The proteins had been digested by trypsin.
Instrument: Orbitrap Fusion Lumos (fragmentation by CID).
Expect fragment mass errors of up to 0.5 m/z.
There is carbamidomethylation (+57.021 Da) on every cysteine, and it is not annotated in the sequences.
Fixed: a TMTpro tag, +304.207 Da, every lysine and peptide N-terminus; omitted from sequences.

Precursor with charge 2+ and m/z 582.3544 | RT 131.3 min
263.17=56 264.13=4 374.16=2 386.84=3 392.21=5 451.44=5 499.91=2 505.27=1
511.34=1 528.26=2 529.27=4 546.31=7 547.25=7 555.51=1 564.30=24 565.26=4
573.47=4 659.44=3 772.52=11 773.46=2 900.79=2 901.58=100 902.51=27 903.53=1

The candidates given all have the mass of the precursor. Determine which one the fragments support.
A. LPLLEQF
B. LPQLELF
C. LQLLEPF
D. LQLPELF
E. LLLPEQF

The answer is C. Matched b and y ions per candidate: 0 for A, 0 for B, 7 for C, 3 for D and 0 for E.

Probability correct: 0.98
Marked peaks: 263.17 y_2 | 392.21 y_3 | 505.27 y_4 | 546.31 b_2 | 659.44 b_3 | 772.52 b_4 | 901.58 b_5 | 374.16 y_3-H2O | 529.27 b_2-NH3 | 573.47 parent-H2O++ | 773.46 b_4 isotope | 902.51 b_5 isotope